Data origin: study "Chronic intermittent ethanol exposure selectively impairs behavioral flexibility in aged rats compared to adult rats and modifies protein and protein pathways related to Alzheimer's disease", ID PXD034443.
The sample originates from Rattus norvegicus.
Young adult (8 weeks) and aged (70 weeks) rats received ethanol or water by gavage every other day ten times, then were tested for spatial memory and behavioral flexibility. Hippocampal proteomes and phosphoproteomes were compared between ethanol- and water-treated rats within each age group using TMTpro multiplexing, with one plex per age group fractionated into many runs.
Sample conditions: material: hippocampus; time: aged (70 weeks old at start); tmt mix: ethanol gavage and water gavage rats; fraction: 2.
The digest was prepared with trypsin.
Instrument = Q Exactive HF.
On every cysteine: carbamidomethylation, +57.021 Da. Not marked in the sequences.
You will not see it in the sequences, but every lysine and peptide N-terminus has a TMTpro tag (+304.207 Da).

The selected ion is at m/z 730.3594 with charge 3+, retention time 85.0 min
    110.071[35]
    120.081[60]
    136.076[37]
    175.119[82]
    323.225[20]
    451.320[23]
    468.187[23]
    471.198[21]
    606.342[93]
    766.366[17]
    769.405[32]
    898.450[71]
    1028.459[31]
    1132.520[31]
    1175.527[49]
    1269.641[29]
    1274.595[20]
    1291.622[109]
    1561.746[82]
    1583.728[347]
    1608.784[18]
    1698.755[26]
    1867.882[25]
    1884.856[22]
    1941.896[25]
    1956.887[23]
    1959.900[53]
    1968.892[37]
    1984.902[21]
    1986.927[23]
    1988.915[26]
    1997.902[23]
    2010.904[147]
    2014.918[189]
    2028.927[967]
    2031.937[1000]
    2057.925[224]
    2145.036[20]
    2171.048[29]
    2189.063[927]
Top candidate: SVDYEVFGTVQGVCFR, carrying a sodium ion in place of a proton (+21.982 Da) at an undetermined site
Estimated confidence: highly likely, 90%
Lower-ranked matches: none found
Protein: Acylphosphatase-2 (Acyp2, P35745) | Position in protein: 7-22 | Taxon: Rattus norvegicus | Precursor neutral mass: 2188.056 Da
Peak assignments:
immonium F	120.081
immonium Y	136.076
y1	175.119
b3	606.342
y6	766.366
b4	769.405
y11	1269.641
y13	1583.728
b12	1608.784
y14	1698.755
b14	1867.882
precursor	2189.063